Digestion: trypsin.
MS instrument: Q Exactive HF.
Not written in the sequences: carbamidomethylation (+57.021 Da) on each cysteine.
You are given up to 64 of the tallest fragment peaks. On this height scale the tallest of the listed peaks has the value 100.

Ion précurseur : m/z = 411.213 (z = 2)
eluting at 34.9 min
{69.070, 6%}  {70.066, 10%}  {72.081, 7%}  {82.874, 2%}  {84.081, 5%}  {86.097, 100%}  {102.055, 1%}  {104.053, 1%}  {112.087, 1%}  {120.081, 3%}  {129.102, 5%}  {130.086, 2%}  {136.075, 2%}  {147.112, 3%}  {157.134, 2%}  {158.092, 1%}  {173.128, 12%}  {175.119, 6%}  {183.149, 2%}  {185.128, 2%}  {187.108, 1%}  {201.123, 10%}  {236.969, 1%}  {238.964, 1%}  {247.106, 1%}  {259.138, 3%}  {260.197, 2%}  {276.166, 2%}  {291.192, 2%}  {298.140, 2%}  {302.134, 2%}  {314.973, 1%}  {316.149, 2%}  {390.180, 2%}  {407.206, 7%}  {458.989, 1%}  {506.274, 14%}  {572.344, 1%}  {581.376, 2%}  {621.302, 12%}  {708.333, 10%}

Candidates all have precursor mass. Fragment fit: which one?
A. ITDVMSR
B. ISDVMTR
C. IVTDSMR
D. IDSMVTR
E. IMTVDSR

Candidate B: ISDVMTR. b and y ions with a match: 2 for A, 8 for B, 2 for C, 5 for D and 2 for E.

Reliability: 99%
Labelled peaks: y1 = 175.12 | y2 = 276.17 | y3 = 407.21 | y4 = 506.27 | y5 = 621.30 | y6 = 708.33 | b2 = 201.12 | b3 = 316.15 | y1-NH3 = 158.09 | y2-NH3 = 259.14 | y3-NH3 = 390.18 | b3-H2O = 298.14 | a2 = 173.13 | internal SDV = 302.13 | V immonium = 72.08 | L/I immonium = 86.10 | M immonium = 104.05 | R-NH3 immonium = 112.09